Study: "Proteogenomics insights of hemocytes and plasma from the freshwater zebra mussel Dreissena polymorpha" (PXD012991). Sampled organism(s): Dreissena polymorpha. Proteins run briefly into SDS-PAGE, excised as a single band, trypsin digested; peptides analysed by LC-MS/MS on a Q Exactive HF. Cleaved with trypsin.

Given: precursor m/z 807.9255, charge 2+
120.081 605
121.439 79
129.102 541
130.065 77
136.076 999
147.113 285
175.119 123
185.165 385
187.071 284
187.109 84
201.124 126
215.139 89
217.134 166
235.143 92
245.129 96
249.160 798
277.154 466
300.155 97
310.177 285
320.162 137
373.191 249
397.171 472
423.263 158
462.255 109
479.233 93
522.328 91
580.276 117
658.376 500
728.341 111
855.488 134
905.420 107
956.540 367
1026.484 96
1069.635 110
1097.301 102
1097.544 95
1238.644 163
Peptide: EGLDMLTIGYVIYK (prob. 0.99)
Modified residues: none | Formula: C75H119N15O22S | Backbone bonds with an ion: 9 of 13 | Observed mass: 1613.836 Da | Residues whose order the peaks leave open: E1-G2, D4-M5, I8-Y10
Fragment assignments: 136.076 [imm. Y] | 129.102 [y1-H2O] | 397.171 [b4-H2O] | 956.540 [y8] | 147.113 [y1] | 310.177 [y2] | 187.071 [b2] | 423.263 [y3] | 320.162 [internal GYV] | 855.488 [y7] | 1069.635 [y9] | 300.155 [b3] | 522.328 [y4]